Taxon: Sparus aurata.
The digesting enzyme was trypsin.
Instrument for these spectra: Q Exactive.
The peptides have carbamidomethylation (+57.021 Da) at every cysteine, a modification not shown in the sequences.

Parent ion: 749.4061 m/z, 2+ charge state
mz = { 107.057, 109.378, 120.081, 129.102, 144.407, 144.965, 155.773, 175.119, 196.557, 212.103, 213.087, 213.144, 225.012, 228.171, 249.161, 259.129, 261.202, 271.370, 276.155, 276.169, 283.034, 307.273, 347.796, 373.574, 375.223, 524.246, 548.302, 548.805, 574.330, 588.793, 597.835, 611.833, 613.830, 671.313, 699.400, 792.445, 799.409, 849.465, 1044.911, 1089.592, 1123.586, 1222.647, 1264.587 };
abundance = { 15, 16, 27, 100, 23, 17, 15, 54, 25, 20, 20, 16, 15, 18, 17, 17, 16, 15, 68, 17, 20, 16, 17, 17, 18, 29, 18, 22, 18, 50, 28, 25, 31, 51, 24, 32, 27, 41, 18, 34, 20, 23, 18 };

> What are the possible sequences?
* AVTHDFKPNIVKE (0.99)

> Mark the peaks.
F immonium (120.08) | y2-NH3 (259.13) | y2 (276.16) | y3 (375.22) | b5 (524.25) | b11^2 (611.83) | y10^2 (613.83) | b6 (671.31) | y6 (699.40) | b7 (799.41) | y9 (1089.59) | b10 (1123.59) | b11 (1222.65)

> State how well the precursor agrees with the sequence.
The m/z calculates to 749.4066, so the error is -0.7 ppm.

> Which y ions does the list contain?
y2, y3, y6, y9 and y10.

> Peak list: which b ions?
b5, b6, b7, b10 and b11.